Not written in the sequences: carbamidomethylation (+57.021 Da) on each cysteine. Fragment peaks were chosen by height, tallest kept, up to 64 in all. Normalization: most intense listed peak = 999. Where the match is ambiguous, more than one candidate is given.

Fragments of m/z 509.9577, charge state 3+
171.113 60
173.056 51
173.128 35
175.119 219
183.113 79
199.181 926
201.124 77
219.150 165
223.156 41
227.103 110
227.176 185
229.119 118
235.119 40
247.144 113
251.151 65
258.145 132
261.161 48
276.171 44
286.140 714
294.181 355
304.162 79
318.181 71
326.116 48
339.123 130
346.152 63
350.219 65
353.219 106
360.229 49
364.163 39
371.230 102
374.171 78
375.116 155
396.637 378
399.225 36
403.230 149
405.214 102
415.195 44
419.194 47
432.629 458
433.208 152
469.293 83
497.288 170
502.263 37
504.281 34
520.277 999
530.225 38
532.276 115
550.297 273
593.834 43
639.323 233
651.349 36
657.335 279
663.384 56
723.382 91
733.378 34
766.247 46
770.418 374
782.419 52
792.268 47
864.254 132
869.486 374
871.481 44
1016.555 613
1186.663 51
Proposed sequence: ILDGIFVLHPEFK
Reliability: 99%
Modifications: none | Molecular formula: C75H114N16O18 | Precursor error: +1.0 ppm | Share of listed intensity explained: 70% | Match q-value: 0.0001 | From protein: Rab GTPase activating protein, putative (EHI_015260, C4M0W4) | Residues whose order the peaks leave open: P10-E11, F12-K13
Fragment matches: 171.113 [int GI] | 173.056 [int DG] | 199.181 [a(2)] | 201.124 [int LD-CO] | 219.150 [int FV-CO] | 223.156 [int LH-CO] | 227.103 [int PE] | 227.176 [b(2)] | 229.119 [int LD] | 235.119 [int HP] | 247.144 [int FV] | 251.151 [int LH] | 261.161 [int IF] | 276.171 [y(2)-H2O] | 286.140 [int LDG] | 294.181 [y(2)] | 318.181 [int GIF] | 346.152 [int HPE-H2O] | 350.219 [int VLH] | 360.229 [int IFV] | 364.163 [int HPE] | 371.230 [a(4)] | 374.171 [int PEF] | 399.225 [b(4)] | 405.214 [y(3)-H2O] | 433.208 [int DGIF] | 497.288 [int FVLH] | 502.263 [y(4)-H2O] | 504.281 [p-NH3³⁺] | 520.277 [y(4)] | 593.834 [y(10)²⁺] | 639.323 [y(5)-H2O] | 651.349 [y(11)²⁺] | 657.335 [y(5)] | 770.418 [y(6)] | 869.486 [y(7)] | 1016.555 [y(8)] | 1186.663 [y(10)]

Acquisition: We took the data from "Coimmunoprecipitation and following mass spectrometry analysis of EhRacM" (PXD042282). Source organism: Entamoeba histolytica HM-1:IMSS. Conditions of this sample: strain: HM-1:IMSS; material: trophozoites; genotype: HA-EhRacM overexpression; treatment: DSP crosslinking; medium: BIS medium; extract: anti-HA co-immunoprecipitation eluate. Enzymatic digestion was performed using trypsin. Data were collected on Orbitrap Fusion Lumos.